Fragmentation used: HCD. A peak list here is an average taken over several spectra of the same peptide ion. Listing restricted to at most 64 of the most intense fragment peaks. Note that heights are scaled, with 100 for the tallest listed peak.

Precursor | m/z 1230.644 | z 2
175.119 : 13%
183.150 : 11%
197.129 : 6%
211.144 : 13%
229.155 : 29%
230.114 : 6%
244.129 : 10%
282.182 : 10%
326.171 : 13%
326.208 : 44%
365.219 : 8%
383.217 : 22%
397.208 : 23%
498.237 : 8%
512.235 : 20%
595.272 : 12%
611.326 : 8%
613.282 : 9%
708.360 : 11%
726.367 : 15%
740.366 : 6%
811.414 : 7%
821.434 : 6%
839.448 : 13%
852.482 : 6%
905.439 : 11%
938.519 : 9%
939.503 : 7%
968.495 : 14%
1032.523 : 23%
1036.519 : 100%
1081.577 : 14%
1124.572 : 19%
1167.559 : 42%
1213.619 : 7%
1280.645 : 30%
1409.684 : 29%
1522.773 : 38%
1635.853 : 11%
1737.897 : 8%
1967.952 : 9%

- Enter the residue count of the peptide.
  22 residues long.

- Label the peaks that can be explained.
  175.119 [y1], 383.217 [y3], 498.237 [y4], 611.326 [y5], 740.366 [y6], 811.414 [y7], 1036.519 [y9], 1167.559 [y10], 1280.645 [y11], 1409.684 [y12], 1522.773 [y13], 1635.853 [y14], 1124.572 [y20++], 938.519 [b9], 183.150 [internal PL-CO], 197.129 [internal VP], 211.144 [internal PL], 282.182 [internal PLA], 397.208 [internal PLAD], 512.235 [internal PLADD], 613.282 [internal PLADDT]

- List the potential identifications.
  IVPLADDTILELMPQAEIDAHR [secure, 99%]

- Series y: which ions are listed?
  y1, y3, y4, y5, y6, y7, y9, y10, y11, y12, y13, y14 and y20.

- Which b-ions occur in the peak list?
  b9.